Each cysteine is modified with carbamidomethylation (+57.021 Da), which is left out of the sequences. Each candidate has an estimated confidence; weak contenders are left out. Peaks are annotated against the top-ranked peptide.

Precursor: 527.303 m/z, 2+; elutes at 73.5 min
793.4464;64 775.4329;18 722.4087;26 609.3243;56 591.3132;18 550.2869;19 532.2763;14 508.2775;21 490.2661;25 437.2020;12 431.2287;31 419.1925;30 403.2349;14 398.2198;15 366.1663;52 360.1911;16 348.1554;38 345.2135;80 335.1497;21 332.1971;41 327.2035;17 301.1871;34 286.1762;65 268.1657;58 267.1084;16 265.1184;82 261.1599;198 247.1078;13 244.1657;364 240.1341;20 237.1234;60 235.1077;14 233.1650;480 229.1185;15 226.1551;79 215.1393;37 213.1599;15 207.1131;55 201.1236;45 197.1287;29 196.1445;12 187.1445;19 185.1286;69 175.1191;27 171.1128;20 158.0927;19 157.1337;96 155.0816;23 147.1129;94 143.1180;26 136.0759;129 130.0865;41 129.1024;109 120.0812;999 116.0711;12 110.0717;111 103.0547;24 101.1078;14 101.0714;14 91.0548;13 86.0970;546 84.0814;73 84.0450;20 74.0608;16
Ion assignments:
mz,ion
147.1129,y(1)
244.1657,y(2)
345.2135,y(3)
508.2775,y(4)
609.3243,y(5)
722.4087,y(6)
793.4464,y(7)
261.1599,b(2)
332.1971,b(3)
129.1024,y(1)-H2O
130.0865,y(1)-NH3
226.1551,y(2)-H2O
327.2035,y(3)-H2O
490.2661,y(4)-H2O
591.3132,y(5)-H2O
775.4329,y(7)-H2O
233.1650,a(2)
157.1337,LA-CO internal
185.1286,LA internal
187.1445,IT-CO internal
197.1287,IT-H2O internal
215.1393,IT internal
237.1234,TY-CO internal
247.1078,TY-H2O internal
265.1184,TY internal
268.1657,AIT-H2O internal
286.1762,AIT internal
348.1554,TYT-H2O internal
366.1663,TYT internal
74.0608,imm T
84.0814,imm K-NH3
86.0970,imm L/I
101.1078,imm K
120.0812,imm F
136.0759,imm Y
Rank 1: FLAITYTPK
Est. probability: 99%
Close rivals: none in contention
Modifications: none
Molecular formula: C52H80N10O13
Calculated monoisotopic mass: 1052.5906 Da
Backbone bonds with an ion: 7 of 8
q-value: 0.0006
Order taken from the database: F1-L2

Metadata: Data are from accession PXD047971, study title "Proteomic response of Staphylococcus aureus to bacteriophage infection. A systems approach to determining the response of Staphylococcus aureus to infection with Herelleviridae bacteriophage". The biological material was derived from Staphylococcus aureus. The protease here was trypsin. The measurements were made on Q Exactive HF.